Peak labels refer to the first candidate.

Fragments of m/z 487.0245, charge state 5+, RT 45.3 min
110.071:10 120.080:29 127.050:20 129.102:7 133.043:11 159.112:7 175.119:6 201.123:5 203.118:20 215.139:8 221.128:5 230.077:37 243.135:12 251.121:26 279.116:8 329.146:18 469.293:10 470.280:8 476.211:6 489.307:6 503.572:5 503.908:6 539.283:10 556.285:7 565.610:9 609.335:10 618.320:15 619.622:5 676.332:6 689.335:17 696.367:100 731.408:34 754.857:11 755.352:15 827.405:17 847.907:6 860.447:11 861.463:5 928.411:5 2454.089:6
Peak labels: y4 at 539.283, y9²⁺ at 556.285, y11²⁺ +HE at 689.335, y12²⁺ +M at 754.857, y12³⁺ at 503.572, y14²⁺ +SV at 847.907, y14³⁺ at 565.610, b2 +(+57.02)-GD at 230.077, b3 +V at 329.146, b4 +F at 476.211, y1-H2O at 129.102, H immonium at 110.071, F immonium at 120.080, C(cam) immonium at 133.043, y12³⁺ iso1 at 503.908, y12²⁺ iso1 at 755.352
First choice: (+57.02)-GDVFTC(+57.02)SVMHEALHNHYTQK [0.35]; GD(+57.02)VFTC(+57.02)SVMHEALHNHYTQK [0.05]
Localization is not certain.

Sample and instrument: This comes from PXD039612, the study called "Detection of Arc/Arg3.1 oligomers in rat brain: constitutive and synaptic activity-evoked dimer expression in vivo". The sample comes from Rattus norvegicus. The peptides result from digestion with trypsin. Spectra were acquired by HCD fragmentation; the instrument was Orbitrap Exploris 480.